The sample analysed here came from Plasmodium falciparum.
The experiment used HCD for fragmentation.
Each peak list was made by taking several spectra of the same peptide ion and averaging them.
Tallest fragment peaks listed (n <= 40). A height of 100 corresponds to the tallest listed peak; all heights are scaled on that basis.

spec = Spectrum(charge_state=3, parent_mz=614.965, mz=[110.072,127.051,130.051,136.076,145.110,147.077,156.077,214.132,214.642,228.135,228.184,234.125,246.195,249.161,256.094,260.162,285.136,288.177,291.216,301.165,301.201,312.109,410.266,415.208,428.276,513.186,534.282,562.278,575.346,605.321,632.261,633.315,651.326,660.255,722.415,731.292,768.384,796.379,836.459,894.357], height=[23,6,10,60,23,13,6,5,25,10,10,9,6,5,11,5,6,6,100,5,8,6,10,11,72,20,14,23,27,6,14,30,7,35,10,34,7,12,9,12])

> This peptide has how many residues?
Peptide length = 12 residues.

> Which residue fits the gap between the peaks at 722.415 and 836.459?
The difference is 114.044, which corresponds to asparagine (N), residue mass 114.043.

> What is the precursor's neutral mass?
Result 1841.873 Da; calc: (m/z − 1.00728) × 3.

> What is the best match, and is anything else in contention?
[+144.1021]-S[+79.9663]SNFAYLNFFHK[+144.1021]
Reliability: 90%
Alternative assignments: [+144.1021]-SS[+79.9663]NFAYLNFFHK[+144.1021] (prob. 10%)
Positional isomers that this scan does not fully resolve.

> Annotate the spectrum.
291.22 y1 | 428.28 y2 | 136.08 imm Y | 660.26 b4 | 731.29 b5 | 633.32 b5-H3PO4 | 575.35 y3 | 214.64 y2^2+ | 562.28 b4-H3PO4 | 145.11 intact tag | 110.07 imm H | 513.19 b3 | 632.26 a4 | 796.38 b6-H3PO4 | 894.36 b6 | 415.21 b3-H3PO4 | 410.27 y2-H2O | 228.14 internal-LN | 722.42 y4 | 836.46 y5 | 288.18 y3^2+ | 312.11 b1 | 285.14 internal-FH | 301.17 b2-H3PO4

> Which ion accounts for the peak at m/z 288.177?
The peak at m/z 288.177 belongs to y3^2+, i.e. the last 3 residues (FHK), charge 2+.